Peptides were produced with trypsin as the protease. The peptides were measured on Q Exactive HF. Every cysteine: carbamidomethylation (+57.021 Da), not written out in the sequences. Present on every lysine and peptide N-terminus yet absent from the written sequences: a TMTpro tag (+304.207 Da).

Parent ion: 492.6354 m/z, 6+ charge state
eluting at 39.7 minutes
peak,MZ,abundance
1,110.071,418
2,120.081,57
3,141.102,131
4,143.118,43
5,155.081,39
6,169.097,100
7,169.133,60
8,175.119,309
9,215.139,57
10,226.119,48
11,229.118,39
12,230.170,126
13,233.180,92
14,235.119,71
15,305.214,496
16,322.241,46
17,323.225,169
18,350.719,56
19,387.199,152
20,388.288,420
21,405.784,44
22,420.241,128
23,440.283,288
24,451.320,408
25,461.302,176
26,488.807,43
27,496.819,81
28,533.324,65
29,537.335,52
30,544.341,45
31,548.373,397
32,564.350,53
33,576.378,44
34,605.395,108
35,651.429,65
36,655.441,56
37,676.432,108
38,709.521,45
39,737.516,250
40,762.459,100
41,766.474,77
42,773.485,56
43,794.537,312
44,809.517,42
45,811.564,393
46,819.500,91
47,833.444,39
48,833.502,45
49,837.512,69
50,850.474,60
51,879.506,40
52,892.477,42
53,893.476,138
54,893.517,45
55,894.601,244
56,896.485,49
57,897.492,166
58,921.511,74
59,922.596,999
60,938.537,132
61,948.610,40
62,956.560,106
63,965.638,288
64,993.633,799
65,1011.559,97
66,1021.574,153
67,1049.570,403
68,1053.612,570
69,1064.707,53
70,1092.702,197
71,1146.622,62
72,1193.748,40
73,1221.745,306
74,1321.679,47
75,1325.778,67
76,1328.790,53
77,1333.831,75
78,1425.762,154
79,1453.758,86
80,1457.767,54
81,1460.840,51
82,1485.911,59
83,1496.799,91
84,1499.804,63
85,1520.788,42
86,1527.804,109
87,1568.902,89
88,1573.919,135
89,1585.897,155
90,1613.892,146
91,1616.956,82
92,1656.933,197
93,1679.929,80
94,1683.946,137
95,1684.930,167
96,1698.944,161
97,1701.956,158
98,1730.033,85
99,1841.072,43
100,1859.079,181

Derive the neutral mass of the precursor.
Multiplying (m/z − 1.00728) by 6 gives a neutral mass of 2949.769 Da.

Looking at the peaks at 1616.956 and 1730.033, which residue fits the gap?
Subtraction gives 113.077, which matches the residue mass of leucine or isoleucine (L/I) (113.084).

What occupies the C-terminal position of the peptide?
Arginine, i.e. R.

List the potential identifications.
KGQAVELMKPHKPDR
Reliability: very strong
Alternative assignments: none close

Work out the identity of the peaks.
175.119 = y(1), 387.199 = y(3), 819.500 = y(4), 956.560 = y(5), 1053.612 = y(6), 1485.911 = y(7), 1616.956 = y(8), 1730.033 = y(9), 1859.079 = y(10), 737.516 = b(1), 794.537 = b(2), 922.596 = b(3), 993.633 = b(4), 1092.702 = b(5), 1221.745 = b(6), 1841.072 = y(10)-H2O, 488.807 = b(4)-NH3^2, 709.521 = a(1), 894.601 = a(3), 965.638 = a(4), 1064.707 = a(5), 1193.748 = a(6), 879.506 = int(PHKPD), 110.071 = imm. H, 305.214 = cleaved tag

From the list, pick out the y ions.
y1, y3, y4, y5, y6, y7, y8, y9 and y10.